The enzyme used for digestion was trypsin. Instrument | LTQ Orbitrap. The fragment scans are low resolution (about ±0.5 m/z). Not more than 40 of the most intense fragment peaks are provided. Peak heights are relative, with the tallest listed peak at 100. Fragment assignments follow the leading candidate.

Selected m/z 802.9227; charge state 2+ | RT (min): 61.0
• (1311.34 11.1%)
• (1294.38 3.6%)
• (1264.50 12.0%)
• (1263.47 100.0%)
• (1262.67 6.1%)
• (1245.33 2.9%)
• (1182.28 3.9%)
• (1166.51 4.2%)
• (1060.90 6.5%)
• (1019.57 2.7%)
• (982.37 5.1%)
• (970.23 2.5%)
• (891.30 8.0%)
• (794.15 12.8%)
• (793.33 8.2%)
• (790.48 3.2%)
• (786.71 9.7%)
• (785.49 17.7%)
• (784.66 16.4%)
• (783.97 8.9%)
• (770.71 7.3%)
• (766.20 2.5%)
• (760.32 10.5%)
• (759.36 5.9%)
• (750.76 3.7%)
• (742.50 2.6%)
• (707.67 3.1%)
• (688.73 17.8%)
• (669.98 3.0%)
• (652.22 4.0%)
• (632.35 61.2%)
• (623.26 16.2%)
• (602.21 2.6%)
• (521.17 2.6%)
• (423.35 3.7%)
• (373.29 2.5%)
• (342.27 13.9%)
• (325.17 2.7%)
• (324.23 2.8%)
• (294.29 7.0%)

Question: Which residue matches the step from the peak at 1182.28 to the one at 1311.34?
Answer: Difference 129.06, in line with glutamate (E) (residue mass 129.04).

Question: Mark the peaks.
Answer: [(1263.47, "y10"), (632.35, "y10++"), (688.73, "y11++"), (623.26, "y5"), (342.27, "b3"), (794.15, "prec-H2O++"), (1264.50, "y10 iso1"), (1311.34, "b11"), (760.32, "y6"), (891.30, "y7"), (294.29, "y2"), (982.37, "b8"), (1166.51, "y9"), (1182.28, "b10"), (423.35, "y3"), (1294.38, "b11-NH3"), (324.23, "b3-H2O"), (1019.57, "y8"), (742.50, "y6-H2O")]

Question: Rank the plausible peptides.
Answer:
  NNIPFQMHTVELR[Label:13C(6)] [0.99]

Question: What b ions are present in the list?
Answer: b3, b8, b10 and b11.

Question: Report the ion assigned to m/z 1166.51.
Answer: The ion y9 accounts for m/z 1166.51: the last 9 residues (FQMHTVELR), charge 1+.

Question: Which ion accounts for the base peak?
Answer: m/z 1263.47 is assigned as y10, that is, the last 10 residues (PFQMHTVELR), charge 1+.

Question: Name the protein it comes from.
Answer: Glutathione S-transferase theta-1 (Gstt1, Q64471), residues 24 to 36.